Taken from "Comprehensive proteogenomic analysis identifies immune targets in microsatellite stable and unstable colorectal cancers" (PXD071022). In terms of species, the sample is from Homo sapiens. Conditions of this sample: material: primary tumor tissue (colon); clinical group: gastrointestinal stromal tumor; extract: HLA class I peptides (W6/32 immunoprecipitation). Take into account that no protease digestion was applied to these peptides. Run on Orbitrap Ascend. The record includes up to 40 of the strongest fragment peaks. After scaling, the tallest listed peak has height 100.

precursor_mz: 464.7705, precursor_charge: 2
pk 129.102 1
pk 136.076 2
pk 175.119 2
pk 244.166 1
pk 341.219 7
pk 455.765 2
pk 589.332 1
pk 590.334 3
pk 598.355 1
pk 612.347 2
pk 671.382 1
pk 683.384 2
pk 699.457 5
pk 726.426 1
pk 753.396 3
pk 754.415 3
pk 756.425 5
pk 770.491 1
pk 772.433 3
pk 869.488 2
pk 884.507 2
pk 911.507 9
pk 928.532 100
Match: RTGSPLAAR - 90%
Chemical formula: C38H69N15O12; Error: +1.5 ppm; Species: Homo sapiens; Order not fixed by the main ion series: G3-L6
Peaks accounted for: 175.119 = y1, 455.765 = parent-H2O++, 612.347 = b6, 671.382 = y7, 683.384 = b7, 726.426 = a8, 754.415 = b8, 772.433 = y8, 928.532 = parent